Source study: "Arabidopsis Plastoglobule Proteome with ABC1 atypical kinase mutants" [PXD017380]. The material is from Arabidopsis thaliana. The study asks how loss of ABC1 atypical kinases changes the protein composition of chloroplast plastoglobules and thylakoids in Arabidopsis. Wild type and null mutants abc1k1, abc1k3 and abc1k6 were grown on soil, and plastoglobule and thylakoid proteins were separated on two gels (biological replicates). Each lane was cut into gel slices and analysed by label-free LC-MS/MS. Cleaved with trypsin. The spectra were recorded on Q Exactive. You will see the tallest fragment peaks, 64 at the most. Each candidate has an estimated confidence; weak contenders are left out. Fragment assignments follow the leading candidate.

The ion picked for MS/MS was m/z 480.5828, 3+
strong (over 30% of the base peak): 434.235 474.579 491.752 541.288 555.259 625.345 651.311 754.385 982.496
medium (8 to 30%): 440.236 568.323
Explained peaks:
- 434.235: y8^2
- 440.236: b4-H2O
- 474.579: prec-H2O^3
- 491.752: y9^2
- 541.288: y10^2
- 555.259: b5-H2O
- 568.323: y5
- 625.345: y6
- 754.385: y7
- 982.496: y9
Peptide call: QMVVDIEGHVNKA
P(correct): 99%
Could also be: none
Chemical formula: C61H102N18O20S | Theoretical neutral mass: 1438.7238 Da | Mass error: +1.9 ppm | Bond coverage: 6 of 12 | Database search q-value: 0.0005 | Precursor neutral mass: 1438.727 Da